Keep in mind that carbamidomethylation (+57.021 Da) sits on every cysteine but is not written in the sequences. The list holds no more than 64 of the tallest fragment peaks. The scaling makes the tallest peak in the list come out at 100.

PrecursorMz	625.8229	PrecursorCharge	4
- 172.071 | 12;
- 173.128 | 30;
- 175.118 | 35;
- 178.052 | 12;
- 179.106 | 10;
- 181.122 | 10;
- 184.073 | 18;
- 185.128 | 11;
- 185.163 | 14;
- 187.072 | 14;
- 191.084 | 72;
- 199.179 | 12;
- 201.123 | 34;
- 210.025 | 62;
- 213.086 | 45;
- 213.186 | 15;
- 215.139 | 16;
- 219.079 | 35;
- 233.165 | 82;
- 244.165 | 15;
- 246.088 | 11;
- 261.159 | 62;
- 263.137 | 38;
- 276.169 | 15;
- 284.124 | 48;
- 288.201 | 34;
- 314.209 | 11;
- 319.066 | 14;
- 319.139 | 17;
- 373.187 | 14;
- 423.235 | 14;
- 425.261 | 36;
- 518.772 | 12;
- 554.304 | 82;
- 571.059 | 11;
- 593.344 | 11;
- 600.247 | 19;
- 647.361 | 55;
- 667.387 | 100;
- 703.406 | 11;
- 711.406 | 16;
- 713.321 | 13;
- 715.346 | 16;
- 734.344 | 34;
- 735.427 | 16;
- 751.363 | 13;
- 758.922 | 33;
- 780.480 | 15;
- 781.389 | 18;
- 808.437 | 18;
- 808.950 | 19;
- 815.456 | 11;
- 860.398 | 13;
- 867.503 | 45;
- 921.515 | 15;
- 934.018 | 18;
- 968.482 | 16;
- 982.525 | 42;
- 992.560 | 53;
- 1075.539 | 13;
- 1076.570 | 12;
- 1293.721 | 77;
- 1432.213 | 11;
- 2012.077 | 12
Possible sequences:
* MSPDAMNALFKPTIDSIIEHLR as its M+1 isotope [0.90]
PTMs: none
Monoisotopic mass: 2498.2662 Da
Share of listed intensity explained: 44%
From protein: Heat shock 70 kDa protein 12A (HSPA12A, O43301)
Species: Homo sapiens
Precursor neutral mass: 2499.262 Da (M+1 peak)
Residues whose order the peaks leave open: M1-S2, P3-M6, N7-F10, P12-I14
Interpreted peaks:
y5+: 667.39
y4+: 554.30
y11+: 1293.72
a2+: 191.08
y11++: 647.36
PDA internal: 284.12
y7+: 867.50
y8+: 982.53
y3+: 425.26
y1+: 175.12
b2+: 219.08
y2+: 288.20
PDAMNA internal: 600.25
y16++: 934.02
y12++: 711.41
y6+: 780.48
b16++: 860.40
SII internal: 314.21

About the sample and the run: Sample from Homo sapiens. Sample details: material: lung tissue; clinical group: lung adenocarcinoma tumor; method: nanoLC-MS/MS, Q Exactive Plus, data-dependent, label-free. enzyme=trypsin. The spectra were recorded with HCD fragmentation.